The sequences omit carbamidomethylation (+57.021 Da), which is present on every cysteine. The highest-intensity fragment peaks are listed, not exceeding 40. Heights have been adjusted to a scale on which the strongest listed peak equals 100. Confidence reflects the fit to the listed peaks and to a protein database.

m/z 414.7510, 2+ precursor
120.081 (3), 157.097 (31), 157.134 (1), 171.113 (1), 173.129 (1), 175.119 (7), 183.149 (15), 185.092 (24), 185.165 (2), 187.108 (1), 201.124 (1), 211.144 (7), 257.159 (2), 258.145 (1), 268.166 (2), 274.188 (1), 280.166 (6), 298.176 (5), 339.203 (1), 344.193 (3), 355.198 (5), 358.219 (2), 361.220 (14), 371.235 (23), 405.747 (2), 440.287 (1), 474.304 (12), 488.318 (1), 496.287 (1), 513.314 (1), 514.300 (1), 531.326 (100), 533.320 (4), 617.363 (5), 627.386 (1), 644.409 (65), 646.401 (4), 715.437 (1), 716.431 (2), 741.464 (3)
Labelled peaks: 157.097 a2, 171.113 internal LG, 173.129 internal IS-CO, 175.119 y1, 183.149 internal PL-CO, 185.092 b2, 187.108 internal SV, 201.124 internal IS, 211.144 internal PL, 257.159 y2-NH3, 258.145 internal GIS, 268.166 internal PLG, 274.188 y2, 280.166 b3-H2O, 298.176 b3, 344.193 y3-NH3, 355.198 b4, 361.220 y3, 371.235 y7^2, 405.747 parent-H2O^2, 474.304 y4, 513.314 y5-H2O, 514.300 y5-NH3, 531.326 y5, 627.386 y6-NH3, 644.409 y6, 741.464 y7
Possible peptides:
* SPLGISVR (firm)
Mods: none
Molecular formula: C36H65N11O11
Theoretical neutral mass: 827.4865 Da
Bonds covered: 7 of 7
Precursor neutral mass: 827.487 Da
Stretches of unproven order: none

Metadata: Taxon: Homo sapiens. Fragmentation type: HCD.